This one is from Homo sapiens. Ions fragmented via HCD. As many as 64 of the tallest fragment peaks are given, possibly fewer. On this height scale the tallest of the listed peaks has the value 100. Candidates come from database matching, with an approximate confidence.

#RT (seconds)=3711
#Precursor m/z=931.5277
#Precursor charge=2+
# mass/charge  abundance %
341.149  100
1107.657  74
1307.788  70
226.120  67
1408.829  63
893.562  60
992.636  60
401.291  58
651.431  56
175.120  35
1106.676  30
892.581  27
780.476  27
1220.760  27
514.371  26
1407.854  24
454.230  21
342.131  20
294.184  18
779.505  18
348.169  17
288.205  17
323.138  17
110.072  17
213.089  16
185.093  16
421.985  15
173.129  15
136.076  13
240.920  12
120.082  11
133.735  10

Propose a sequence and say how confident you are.
DPQITSLDVLQ[Deamidated]HILIR - confident

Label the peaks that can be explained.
[(110.072, "imm(H)"), (175.120, "y1"), (185.093, "a2"), (213.089, "b2"), (226.120, "internal-PQ"), (288.205, "y2"), (323.138, "b3-18"), (341.149, "b3"), (401.291, "y3"), (454.230, "b4"), (514.371, "y4"), (651.431, "y5"), (780.476, "y6"), (893.562, "y7"), (992.636, "y8"), (1107.657, "y9"), (1220.760, "y10"), (1307.788, "y11"), (1408.829, "y12")]

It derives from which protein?
TBC1 domain family member 25 (TBC1D25, Q3MII6), residues 57 to 72.

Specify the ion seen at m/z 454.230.
m/z 454.230 = b4; the first 4 residues (DPQI), charge 1+.